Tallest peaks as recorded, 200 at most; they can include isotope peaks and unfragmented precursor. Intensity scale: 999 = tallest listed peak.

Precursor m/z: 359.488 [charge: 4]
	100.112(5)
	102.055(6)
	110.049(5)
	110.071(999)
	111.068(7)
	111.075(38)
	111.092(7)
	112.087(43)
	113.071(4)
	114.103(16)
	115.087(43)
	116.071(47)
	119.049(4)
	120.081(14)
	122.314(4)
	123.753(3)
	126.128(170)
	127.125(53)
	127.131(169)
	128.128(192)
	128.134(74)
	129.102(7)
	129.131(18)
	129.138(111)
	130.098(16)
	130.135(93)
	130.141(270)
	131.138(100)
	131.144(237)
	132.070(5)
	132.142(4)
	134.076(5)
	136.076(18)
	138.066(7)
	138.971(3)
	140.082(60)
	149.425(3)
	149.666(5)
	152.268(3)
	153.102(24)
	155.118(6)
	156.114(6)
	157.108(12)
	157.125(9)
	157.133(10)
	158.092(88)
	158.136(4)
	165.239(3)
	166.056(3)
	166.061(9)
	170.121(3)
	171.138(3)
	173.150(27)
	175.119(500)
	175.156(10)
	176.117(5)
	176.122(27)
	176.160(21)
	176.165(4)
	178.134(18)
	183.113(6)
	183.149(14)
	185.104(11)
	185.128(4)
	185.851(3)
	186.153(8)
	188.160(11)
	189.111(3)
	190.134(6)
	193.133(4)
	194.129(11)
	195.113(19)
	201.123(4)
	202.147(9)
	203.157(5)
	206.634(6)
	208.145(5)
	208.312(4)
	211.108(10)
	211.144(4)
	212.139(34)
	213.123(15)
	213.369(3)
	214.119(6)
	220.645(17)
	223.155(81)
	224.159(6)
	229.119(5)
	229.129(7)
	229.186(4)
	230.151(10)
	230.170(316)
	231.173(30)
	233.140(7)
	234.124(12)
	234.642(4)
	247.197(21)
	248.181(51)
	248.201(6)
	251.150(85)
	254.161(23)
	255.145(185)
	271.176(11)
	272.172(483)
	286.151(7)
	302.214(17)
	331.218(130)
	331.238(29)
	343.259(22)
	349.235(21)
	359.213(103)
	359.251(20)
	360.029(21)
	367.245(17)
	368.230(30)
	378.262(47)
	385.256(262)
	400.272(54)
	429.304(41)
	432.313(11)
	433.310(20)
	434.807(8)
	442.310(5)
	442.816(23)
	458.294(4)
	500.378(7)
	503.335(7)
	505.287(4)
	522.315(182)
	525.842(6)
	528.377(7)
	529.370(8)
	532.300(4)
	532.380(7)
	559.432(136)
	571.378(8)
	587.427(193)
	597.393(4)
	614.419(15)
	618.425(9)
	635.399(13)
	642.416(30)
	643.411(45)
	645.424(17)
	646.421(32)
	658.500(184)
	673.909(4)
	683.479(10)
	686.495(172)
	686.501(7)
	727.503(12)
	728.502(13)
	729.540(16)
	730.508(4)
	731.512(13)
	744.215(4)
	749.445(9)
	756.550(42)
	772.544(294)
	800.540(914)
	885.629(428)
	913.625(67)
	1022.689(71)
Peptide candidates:
1. [TMT6plex]-K[TMT6plex]VNLHLPR: 99%
Modified residues: a TMT 6/10/11-plex tag on the N-terminus and a TMT 6/10/11-plex tag on K1 | Monoisotopic mass: 1433.9236 Da | Bonds covered: 7 of 7 | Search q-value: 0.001 | Protein match: Serpin B13 (SERPINB13, Q9UIV8) | Protein's organism: Homo sapiens | Observed mass: 1433.923 Da | Residues the ladder does not order: none
Fragment annotation: 110.07 H immonium | 111.08 H immonium isotope | 112.09 R-NH3 immonium | 126.13 tag reporter | 127.13 tag reporter | 127.13 tag reporter | 128.13 tag reporter | 128.13 tag reporter | 129.13 tag reporter | 129.14 tag reporter | 130.14 tag reporter | 130.14 tag reporter | 131.14 tag reporter | 131.14 tag reporter | 132.14 tag reporter isotope | 157.11 y1-H2O | 158.09 y1-NH3 | 175.12 y1 | 176.12 y1 isotope | 183.15 int LP-CO | 193.13 y3++ | 211.14 int LP | 214.12 int VN | 223.16 int LH-CO | 224.16 int LH-CO isotope | 230.17 intact tag | 231.17 intact tag isotope | 251.15 int LH | 254.16 y2-H2O | 255.15 y2-NH3 | 272.17 y2 | 367.25 y3-H2O | 368.23 y3-NH3 | 385.26 y3 | 505.29 y4-NH3 | 522.32 y4 | 525.84 b5++ | 559.43 a1 | 587.43 b1 | 635.40 y5 | 658.50 a2 | 686.50 b2 | 749.45 y6 | 772.54 a3 | 800.54 b3 | 885.63 a4 | 913.63 b4

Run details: The sample derives from Homo sapiens. Sample details: material: esophageal biopsy; multiplexed: Barrett's esophagus, paired adjacent normal and non-Barrett's control biopsies. Digestion enzyme: trypsin. MS used: Q Exactive HF-X. Where isotope peaks gave a fragment's charge, it was converted to its singly charged m/z.